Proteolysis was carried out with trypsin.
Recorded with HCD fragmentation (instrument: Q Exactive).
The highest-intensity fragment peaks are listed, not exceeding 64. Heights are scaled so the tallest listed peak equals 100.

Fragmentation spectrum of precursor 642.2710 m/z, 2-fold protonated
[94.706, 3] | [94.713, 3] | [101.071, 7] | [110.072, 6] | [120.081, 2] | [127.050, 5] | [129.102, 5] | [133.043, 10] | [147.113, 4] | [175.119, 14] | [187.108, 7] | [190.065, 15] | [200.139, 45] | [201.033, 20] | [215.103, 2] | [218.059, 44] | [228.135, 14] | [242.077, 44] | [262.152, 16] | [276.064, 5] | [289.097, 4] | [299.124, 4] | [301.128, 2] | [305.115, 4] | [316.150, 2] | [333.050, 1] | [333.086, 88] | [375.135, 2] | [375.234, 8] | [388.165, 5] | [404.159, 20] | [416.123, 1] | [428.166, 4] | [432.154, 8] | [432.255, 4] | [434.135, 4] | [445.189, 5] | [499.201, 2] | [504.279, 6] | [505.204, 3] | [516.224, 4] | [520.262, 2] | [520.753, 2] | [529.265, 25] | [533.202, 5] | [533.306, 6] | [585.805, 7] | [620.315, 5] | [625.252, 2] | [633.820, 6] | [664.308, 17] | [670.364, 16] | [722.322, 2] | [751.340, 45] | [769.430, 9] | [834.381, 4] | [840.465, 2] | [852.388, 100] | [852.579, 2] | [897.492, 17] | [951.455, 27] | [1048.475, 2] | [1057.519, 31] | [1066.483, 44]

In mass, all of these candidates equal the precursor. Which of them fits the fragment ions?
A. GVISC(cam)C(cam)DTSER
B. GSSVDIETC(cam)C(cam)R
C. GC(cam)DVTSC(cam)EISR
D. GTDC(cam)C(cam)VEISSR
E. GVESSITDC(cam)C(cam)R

Choice C, GC(cam)DVTSC(cam)EISR. Matching the b and y ions to the spectrum gives 1 for A, 1 for B, 13 for C, 3 for D and 1 for E.

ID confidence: 99%
Labelled peaks:
| m/z | ion |
|---|---|
| 133.043 | imm(C(cam)) |
| 175.119 | y1 |
| 187.108 | int DV-CO |
| 190.065 | a2 |
| 215.103 | int DV |
| 218.059 | b2 |
| 262.152 | y2 |
| 276.064 | int C(cam)D |
| 316.150 | int DVT |
| 333.086 | b3 |
| 375.135 | int C(cam)DV |
| 375.234 | y3 |
| 404.159 | a4 |
| 432.154 | b4 |
| 504.279 | y4 |
| 505.204 | a5 |
| 533.202 | b5 |
| 664.308 | y5 |
| 751.340 | y6 |
| 834.381 | y7-H2O |
| 852.388 | y7 |
| 951.455 | y8 |
| 1048.475 | y9-H2O |
| 1066.483 | y9 |